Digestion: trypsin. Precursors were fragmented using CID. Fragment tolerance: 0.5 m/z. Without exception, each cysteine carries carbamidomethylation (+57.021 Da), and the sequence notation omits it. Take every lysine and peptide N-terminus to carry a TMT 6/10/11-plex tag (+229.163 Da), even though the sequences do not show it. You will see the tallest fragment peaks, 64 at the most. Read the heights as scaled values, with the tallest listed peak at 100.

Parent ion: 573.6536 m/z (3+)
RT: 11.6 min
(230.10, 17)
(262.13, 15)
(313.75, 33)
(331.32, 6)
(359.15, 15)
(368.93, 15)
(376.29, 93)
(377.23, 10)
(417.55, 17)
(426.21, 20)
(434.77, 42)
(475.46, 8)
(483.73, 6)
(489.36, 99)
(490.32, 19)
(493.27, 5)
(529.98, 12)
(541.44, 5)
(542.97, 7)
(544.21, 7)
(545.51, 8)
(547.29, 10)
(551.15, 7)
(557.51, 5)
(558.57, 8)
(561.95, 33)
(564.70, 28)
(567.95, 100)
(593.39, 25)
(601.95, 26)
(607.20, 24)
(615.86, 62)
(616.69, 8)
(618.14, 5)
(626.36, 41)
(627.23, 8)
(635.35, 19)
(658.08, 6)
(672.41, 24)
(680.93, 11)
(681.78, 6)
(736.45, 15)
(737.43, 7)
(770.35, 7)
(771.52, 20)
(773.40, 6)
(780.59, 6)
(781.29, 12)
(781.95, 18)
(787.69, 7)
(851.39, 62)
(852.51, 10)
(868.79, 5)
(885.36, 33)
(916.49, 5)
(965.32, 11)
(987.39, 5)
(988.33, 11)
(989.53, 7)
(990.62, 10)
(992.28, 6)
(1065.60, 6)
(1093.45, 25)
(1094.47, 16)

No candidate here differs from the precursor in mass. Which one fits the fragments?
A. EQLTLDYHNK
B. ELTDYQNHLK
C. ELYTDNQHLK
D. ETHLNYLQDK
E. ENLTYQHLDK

Which one? C, ELYTDNQHLK.

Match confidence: confident, 99%
Matched peaks: 376.29 y1; 489.36 y2; 626.36 y3; 313.75 y3(2+); 434.77 y5(2+); 542.97 y7(2+); 680.93 y9(2+); 359.15 b1; 635.35 b3; 851.39 b5; 426.21 b5(2+); 965.32 b6; 1093.45 b7; 547.29 b7(2+); 615.86 b8(2+); 331.32 a1; 736.45 b4 or y4-H2O; 567.95 precursor-H2O(3+); 377.23 y1 isotope; 490.32 y2 isotope; 627.23 y3 isotope; 852.51 b5 isotope; 1094.47 b7 isotope